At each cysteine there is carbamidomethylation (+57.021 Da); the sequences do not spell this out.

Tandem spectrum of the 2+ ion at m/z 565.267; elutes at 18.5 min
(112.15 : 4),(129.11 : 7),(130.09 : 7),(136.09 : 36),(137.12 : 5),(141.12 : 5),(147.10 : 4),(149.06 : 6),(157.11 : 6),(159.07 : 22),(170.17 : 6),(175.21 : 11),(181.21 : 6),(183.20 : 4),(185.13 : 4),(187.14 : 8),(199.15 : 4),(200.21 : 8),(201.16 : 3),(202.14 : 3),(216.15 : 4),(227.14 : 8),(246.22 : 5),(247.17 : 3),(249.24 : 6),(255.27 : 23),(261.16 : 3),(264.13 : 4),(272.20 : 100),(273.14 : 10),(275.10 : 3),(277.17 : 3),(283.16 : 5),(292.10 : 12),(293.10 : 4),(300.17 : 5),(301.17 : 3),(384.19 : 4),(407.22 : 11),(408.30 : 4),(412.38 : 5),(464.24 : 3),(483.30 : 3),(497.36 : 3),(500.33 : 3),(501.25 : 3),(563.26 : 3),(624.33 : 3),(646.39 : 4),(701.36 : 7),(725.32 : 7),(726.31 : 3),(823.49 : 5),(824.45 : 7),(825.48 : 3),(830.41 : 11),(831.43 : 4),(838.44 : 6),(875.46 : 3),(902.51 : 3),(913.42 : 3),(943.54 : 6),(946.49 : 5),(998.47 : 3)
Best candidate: WLEAENDPR (99%)
Explained intensity: 38%; Backbone bonds with an ion: 5 of 8; From protein: Formate hydrogenlyase subunit 7 (hycG, P16433); Residues: 229-237; Measured neutral mass: 1128.519 Da
Peaks accounted for:
175.21  y1
701.36  y6
830.41  y7
943.54  y8
300.17  b2
500.33  b4
157.11  y1-H2O
255.27  y2-NH3
725.32  b6-H2O
272.20  y2 or a2
831.43  y7 13C

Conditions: Sample organism: Escherichia coli. The sample: material: cell pellet; medium: Mueller-Hinton II broth; time: overnight culture. Cleaved with trypsin. For these measurements the instrument was Orbitrap Fusion Lumos and fragmentation was done by HCD. The fragment scans are low resolution (about ±0.5 m/z).